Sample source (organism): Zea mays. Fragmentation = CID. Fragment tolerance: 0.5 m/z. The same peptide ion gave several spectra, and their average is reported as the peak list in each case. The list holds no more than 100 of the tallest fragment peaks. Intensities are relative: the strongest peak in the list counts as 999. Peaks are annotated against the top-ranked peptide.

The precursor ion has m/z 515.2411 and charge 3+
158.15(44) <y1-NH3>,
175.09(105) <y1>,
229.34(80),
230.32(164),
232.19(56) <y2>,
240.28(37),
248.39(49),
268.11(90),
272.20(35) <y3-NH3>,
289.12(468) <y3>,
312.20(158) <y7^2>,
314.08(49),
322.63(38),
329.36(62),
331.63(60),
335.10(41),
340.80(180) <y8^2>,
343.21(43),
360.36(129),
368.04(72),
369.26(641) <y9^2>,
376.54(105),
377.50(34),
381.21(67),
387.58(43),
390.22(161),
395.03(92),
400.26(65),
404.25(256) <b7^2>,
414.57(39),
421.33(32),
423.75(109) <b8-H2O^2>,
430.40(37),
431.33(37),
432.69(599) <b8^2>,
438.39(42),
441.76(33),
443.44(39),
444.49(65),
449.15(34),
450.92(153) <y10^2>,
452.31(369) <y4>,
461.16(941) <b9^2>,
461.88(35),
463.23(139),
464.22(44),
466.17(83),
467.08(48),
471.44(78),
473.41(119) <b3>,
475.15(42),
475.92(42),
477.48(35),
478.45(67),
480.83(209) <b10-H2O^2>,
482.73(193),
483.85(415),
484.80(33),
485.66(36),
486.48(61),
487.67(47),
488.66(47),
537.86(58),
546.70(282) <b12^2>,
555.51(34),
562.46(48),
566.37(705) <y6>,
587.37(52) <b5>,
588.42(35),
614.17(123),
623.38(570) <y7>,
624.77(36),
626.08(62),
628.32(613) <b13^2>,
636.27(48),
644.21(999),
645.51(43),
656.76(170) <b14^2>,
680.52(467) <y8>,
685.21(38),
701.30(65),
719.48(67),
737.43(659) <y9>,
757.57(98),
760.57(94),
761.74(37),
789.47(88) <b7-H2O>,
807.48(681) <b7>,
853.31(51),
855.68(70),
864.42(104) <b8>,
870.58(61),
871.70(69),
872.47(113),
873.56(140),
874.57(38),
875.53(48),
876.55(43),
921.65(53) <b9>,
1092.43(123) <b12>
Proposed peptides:
1. (tmt)-EGGGGGYGGGGGYGGR (99%)
Mods: a TMT 6/10/11-plex tag on the N-terminus | Molecular formula: C61[13C]4H95N20[15N]O23 | From protein: Glycine-rich RNA-binding, abscisic acid-inducible protein (RAB15, P10979) | Organism: Zea mays | Order taken from the database: E1-G3